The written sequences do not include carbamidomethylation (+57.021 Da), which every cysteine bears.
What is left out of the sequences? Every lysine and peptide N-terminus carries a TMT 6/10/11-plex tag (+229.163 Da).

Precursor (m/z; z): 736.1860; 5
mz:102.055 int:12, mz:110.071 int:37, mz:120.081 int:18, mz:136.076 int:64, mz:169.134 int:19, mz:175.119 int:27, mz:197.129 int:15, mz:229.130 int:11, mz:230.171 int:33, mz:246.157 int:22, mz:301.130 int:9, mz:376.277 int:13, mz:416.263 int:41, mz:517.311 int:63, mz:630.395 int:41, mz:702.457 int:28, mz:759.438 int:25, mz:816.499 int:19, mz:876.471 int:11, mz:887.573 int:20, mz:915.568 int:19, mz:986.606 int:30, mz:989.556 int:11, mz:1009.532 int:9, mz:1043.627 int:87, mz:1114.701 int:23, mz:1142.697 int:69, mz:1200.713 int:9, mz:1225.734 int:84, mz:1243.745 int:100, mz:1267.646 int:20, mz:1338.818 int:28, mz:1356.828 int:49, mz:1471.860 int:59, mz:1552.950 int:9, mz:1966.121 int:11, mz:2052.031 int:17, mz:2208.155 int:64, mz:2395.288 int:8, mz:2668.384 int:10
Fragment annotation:
- 175.119: y1
- 246.157: y2
- 416.263: y4
- 517.311: y5
- 630.395: y6
- 759.438: y7
- 1009.532: y9
- 702.457: b2
- 816.499: b3
- 915.568: b4
- 986.606: b5
- 1043.627: b6
- 1142.697: b7
- 1243.745: b8
- 1356.828: b9
- 1552.950: b11
- 1966.121: b14
- 2395.288: b17
- 2668.384: b20
- 229.130: y2-NH3
- 1225.734: b8-H2O
- 1338.818: b9-H2O
- 887.573: a4
- 1114.701: a7
- 169.134: int(PV-CO)
- 197.129: int(PV)
- 301.130: int(HY)
- 102.055: E immonium
- 110.071: H immonium
- 120.081: F immonium
- 136.076: Y immonium
- 230.171: tag ion
What it could be:
- KDNVAGVTLPVFEHYHEGTDSYELTGLAR	secure, 99%
Modifications: only the fixed ones
Elemental formula: C159[13C]8H256N40[15N]2O51
Monoisotopic mass: 3675.8939 Da
Precursor error: -0.1 ppm
Intensity explained: 84%
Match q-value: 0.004
Organism: Homo sapiens
Residues the ladder does not order: K1-D2, P10-V11, F12-H14, Y15-E17, G18-D20, S21-Y22, G26-L27

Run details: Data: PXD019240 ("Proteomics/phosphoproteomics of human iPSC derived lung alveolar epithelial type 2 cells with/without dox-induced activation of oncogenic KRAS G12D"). Sample origin: Homo sapiens. Sample conditions: strain: iPSC line with NKX2-1 GFP and SFTPC tdTomato reporters; material: iPSC-derived alveolar epithelial type 2 cells; genotype: doxycycline-inducible KRAS G12D in AAVS1; extract: whole proteome; tmt mix: doxycycline vs vehicle. The digestion used trypsin. The peptides were measured on Q Exactive HF-X. The peak lists were processed by MaxQuant, which moves fragments of known charge to their 1+ m/z.